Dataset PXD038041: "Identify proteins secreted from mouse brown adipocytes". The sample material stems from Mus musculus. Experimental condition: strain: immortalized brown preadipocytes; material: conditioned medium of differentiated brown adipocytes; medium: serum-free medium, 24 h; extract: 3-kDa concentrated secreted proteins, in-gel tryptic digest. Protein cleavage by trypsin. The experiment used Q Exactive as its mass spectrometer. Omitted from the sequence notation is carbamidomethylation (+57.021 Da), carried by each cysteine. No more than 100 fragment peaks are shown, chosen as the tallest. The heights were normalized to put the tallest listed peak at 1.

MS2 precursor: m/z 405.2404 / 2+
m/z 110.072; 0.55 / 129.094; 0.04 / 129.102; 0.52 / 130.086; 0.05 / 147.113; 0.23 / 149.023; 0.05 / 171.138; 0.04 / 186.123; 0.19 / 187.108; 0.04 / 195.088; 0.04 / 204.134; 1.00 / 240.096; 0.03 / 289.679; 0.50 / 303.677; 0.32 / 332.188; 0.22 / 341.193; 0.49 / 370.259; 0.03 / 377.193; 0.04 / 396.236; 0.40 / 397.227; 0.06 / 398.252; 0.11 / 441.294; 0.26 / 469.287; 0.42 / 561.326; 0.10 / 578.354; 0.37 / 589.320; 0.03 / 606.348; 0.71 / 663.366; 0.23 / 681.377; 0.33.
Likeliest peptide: RLQAHGK
Reliability: 90%
Modifications: none | Elemental formula: C34H60N14O9 | Calculated monoisotopic mass: 808.4668 Da | Mass error: -0.6 ppm | Share of listed intensity explained: 84% | Cleavages seen: 4 of 6 | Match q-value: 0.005 | Observed mass: 808.466 Da | Residues whose order the peaks leave open: R1-Q3
Annotation: 110.072 imm(H), 129.102 y1-H2O, 130.086 y1-NH3, 147.113 y1, 186.123 y2-H2O, 187.108 y2-NH3, 195.088 internal HG, 204.134 y2, 303.677 b5^2+, 332.188 b6^2+, 341.193 y3, 370.259 a3, 396.236 precursor-H2O^2+, 398.252 b3, 441.294 a4, 469.287 b4, 578.354 a5, 589.320 b5-NH3, 606.348 b5, 663.366 b6